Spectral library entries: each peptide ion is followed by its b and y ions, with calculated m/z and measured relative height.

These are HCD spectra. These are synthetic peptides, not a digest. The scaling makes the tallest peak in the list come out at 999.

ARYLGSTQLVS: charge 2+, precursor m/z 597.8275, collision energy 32
106.050 : 18 [y1+]
205.118 : 180 [y2+]
375.201 : 25 [b7++]
391.209 : 23 [b3+]
439.230 : 101 [b8++]
495.772 : 91 [b9++]
504.293 : 72 [b4+]
561.314 : 91 [b5+]
648.346 : 124 [b6+]
749.394 : 127 [b7+]
877.453 : 999 [b8+]
990.537 : 660 [b9+]

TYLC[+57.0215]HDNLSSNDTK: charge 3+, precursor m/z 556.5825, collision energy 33
147.113 : 710 [y1+]
248.160 : 652 [y2+]
265.118 : 531 [b2+]
363.187 : 132 [y3+]
477.230 : 139 [y4+]
564.262 : 273 [y5+]
565.757 : 691 [y10++]
645.773 : 567 [y11++]
651.294 : 655 [y6+]
702.315 : 999 [y12++]
764.378 : 142 [y7+]
783.846 : 233 [y13++]
878.421 : 166 [y8+]
904.362 : 152 [b7+]
993.448 : 160 [y9+]
1130.507 : 139 [y10+]

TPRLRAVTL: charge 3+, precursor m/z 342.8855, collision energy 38
132.102 : 441 [y1+]
199.108 : 20 [b2+]
233.150 : 64 [y2+]
312.701 : 999 [b5++]
332.218 : 50 [y3+]
348.219 : 237 [b6++]
355.209 : 38 [b3+]
397.753 : 77 [b7++]
403.255 : 64 [y4+]
463.301 : 30 [y8++]
468.293 : 19 [b4+]
559.356 : 7 [y5+]
624.394 : 8 [b5+]
695.431 : 26 [b6+]
794.500 : 9 [b7+]

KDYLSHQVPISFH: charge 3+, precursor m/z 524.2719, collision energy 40
156.077 : 999 [y1+]
244.129 : 46 [b2+]
300.661 : 74 [y5++]
303.145 : 217 [y2+]
372.687 : 153 [b6++]
390.177 : 310 [y3+]
407.193 : 24 [b3+]
436.717 : 148 [b7++]
482.754 : 15 [y8++]
486.251 : 22 [b8++]
503.261 : 77 [y4+]
520.277 : 22 [b4+]
534.777 : 10 [b9++]
582.812 : 4 [y10++]
600.314 : 282 [y5+]
607.309 : 47 [b5+]
664.343 : 4 [y11++]
699.382 : 51 [y6+]
721.857 : 3 [y12++]
744.367 : 197 [b6+]
872.426 : 27 [b7+]
964.500 : 4 [y8+]
971.495 : 23 [b8+]
1051.532 : 5 [y9+]

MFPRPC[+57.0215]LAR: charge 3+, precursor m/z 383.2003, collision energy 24
175.119 : 21 [y1+]
246.156 : 2 [y2+]
279.116 : 29 [b2+]
308.665 : 6 [y5++]
386.716 : 10 [y6++]
435.242 : 999 [y7++]
508.777 : 218 [y8++]
519.271 : 2 [y4+]
616.324 : 46 [y5+]

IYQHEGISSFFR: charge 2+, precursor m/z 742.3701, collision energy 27
405.213 : 336 [b3+]
540.267 : 987 [y9++]
542.272 : 246 [b4+]
604.296 : 394 [y10++]
643.320 : 465 [y5+]
671.315 : 468 [b5+]
685.828 : 814 [y11++]
728.336 : 203 [b6+]
813.425 : 999 [y7+]
942.468 : 760 [y8+]
1079.527 : 825 [y9+]

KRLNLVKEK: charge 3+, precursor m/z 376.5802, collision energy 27
147.113 : 462 [y1+]
252.163 : 114 [y4++]
276.155 : 521 [y2+]
313.211 : 232 [b5++]
404.250 : 999 [y3+]
426.793 : 261 [b7++]
491.314 : 535 [b8++]
500.319 : 779 [y8++]
503.319 : 852 [y4+]
512.330 : 140 [b4+]
625.414 : 252 [b5+]
724.483 : 436 [b6+]

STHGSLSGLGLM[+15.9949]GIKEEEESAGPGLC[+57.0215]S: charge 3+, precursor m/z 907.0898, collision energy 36
106.050 : 40 [y1+]
266.081 : 999 [y2+]
326.146 : 209 [b3+]
383.167 : 112 [b4+]
470.199 : 208 [b5+]
533.239 : 476 [y5+]
583.283 : 224 [b6+]
590.260 : 339 [y6+]
670.315 : 188 [b7+]
727.337 : 214 [b8+]
840.421 : 329 [b9+]
897.442 : 247 [b10+]
1010.527 : 194 [b11+]
1094.015 : 92 [b22++]
1157.562 : 145 [b12+]
1214.583 : 111 [b13+]
1327.667 : 223 [b14+]

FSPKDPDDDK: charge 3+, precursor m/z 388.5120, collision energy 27
147.113 : 152 [y1+]
235.108 : 272 [b2+]
262.140 : 287 [y2+]
288.145 : 21 [b5++]
295.127 : 60 [y5++]
377.167 : 162 [y3+]
416.688 : 137 [y7++]
465.214 : 999 [y8++]
492.194 : 68 [y4+]
508.730 : 303 [y9++]
575.282 : 7 [b5+]
589.246 : 653 [y5+]
704.273 : 380 [y6+]
832.368 : 197 [y7+]

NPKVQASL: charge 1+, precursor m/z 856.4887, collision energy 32
212.103 : 110 [b2+]
340.198 : 596 [b3+]
439.266 : 999 [b4+]
567.325 : 376 [b5+]
638.362 : 364 [b6+]
645.393 : 285 [y6+]
725.394 : 223 [b7+]
742.446 : 274 [y7+]

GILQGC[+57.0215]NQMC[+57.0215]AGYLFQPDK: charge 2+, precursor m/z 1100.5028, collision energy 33
147.113 : 173 [y1+]
171.113 : 60 [b2+]
262.140 : 154 [y2+]
284.197 : 175 [b3+]
359.193 : 999 [y3+]
487.251 : 112 [y4+]
634.320 : 219 [y5+]
747.404 : 220 [y6+]
910.467 : 60 [y7+]
967.488 : 211 [y8+]
1038.526 : 187 [y9+]
1198.556 : 239 [y10+]
1329.597 : 233 [y11+]
1457.655 : 45 [y12+]